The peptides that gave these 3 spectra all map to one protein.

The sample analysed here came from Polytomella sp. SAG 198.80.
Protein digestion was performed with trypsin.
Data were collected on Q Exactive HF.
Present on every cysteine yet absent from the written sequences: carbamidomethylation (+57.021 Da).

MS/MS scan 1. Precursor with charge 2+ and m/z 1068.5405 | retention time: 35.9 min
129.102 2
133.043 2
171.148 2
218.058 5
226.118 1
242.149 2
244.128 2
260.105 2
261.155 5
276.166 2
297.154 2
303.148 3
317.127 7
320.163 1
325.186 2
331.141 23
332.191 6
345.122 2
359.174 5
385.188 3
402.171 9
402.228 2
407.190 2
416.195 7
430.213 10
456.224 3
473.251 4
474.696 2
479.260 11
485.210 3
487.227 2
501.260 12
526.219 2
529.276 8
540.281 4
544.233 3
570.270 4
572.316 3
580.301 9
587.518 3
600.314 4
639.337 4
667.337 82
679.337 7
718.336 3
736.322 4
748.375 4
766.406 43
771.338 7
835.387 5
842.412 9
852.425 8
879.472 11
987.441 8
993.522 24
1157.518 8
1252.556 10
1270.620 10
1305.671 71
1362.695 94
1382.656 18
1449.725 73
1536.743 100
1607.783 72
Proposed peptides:
1. VVCGLASSGPSQNLVSTFANK [near certain]
Peak identities: 1536.743 -> y15; 1362.695 -> y13; 667.337 -> y6; 1449.725 -> y14; 1607.783 -> y16; 1305.671 -> y12; 766.406 -> y7; 993.522 -> y9; 331.141 -> internal-CGL; 479.260 -> y4; 580.301 -> y5; 529.276 -> b5; 852.425 -> y17-NH3(2+); 317.127 -> internal-VCG; 416.195 -> b4; 332.191 -> y3; 261.155 -> y2; 218.058 -> internal-CG; 359.174 -> b3; 600.314 -> b6; 572.316 -> a6; 171.148 -> a2; 242.149 -> internal-GLA; 244.128 -> y2-NH3; 260.105 -> internal-VC; 133.043 -> imm. C(cam); 407.190 -> internal-STFA; 129.102 -> y1-H2O

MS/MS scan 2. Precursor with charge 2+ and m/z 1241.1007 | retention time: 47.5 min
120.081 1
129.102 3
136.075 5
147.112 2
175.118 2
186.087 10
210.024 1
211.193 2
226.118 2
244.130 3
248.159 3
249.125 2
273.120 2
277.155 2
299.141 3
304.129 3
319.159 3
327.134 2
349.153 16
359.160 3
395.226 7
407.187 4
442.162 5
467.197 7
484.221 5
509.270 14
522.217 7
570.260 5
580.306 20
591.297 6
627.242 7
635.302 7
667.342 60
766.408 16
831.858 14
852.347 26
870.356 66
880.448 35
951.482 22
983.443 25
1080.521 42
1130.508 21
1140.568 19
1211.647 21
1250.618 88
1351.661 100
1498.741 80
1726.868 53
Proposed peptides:
1. ANYYDKDLFTGIEANVSANFTK [near certain]
Peak identities: 1351.661 -> y13; 1250.618 -> y12; 1498.741 -> y14; 870.356 -> b7; 667.342 -> y6; 1726.868 -> y16; 1080.521 -> y10; 880.448 -> y8; 852.347 -> b7-H2O; 983.443 -> b8; 951.482 -> y9; 1130.508 -> b9; 580.306 -> y5; 766.408 -> y7; 349.153 -> b3; 509.270 -> y4; 186.087 -> b2; 522.217 -> internal-YDKD; 627.242 -> b5; 395.226 -> y3; 136.075 -> imm. Y; 407.187 -> internal-YDK; 248.159 -> y2; 129.102 -> y1-H2O; 244.130 -> internal-DK; 327.134 -> internal-YY; 273.120 -> internal-SAN; 147.112 -> y1; 120.081 -> imm. F

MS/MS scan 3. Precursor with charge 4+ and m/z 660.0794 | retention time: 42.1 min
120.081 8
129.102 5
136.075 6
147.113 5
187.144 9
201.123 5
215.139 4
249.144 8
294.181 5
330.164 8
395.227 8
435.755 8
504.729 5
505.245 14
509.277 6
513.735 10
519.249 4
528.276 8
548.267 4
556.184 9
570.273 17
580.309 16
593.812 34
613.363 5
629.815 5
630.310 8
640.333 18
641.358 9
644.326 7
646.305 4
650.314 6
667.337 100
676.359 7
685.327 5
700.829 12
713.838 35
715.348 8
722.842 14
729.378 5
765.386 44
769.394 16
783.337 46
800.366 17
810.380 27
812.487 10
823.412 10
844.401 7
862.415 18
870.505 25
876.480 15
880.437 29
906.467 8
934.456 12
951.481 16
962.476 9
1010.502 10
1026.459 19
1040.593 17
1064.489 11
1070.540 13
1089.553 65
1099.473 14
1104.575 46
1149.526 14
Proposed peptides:
1. RANYYDKDLFTGIEANVSANFTK [near certain]
Peak identities: 667.337 -> y6; 783.337 -> b6; 713.838 -> b12-H2O(2+); 880.437 -> y8; 1026.459 -> b8; 570.273 -> b9(2+); 580.309 -> y5; 951.481 -> y9; 722.842 -> b12(2+); 505.245 -> b4; 934.456 -> y9-NH3; 513.735 -> b8(2+); 395.227 -> y3; 120.081 -> imm. F; 676.359 -> y13(2+); 509.277 -> y4; 650.314 -> b5-H2O; 136.075 -> imm. Y; 685.327 -> b11-H2O(2+); 147.113 -> y1; 504.729 -> b8-H2O(2+); 129.102 -> y1-H2O

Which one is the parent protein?
Uncharacterized protein (PPAR00522_LOCUS3193, A0A7S0UQX3, Polytomella parva).

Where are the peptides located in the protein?
VVCGLASSGPSQNLVSTFANK (68-88), RANYYDKDLFTGIEANVSANFTK (149-171), ANYYDKDLFTGIEANVSANFTK (150-171).

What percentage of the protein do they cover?
Of 325 residues, they cover 44 (14%).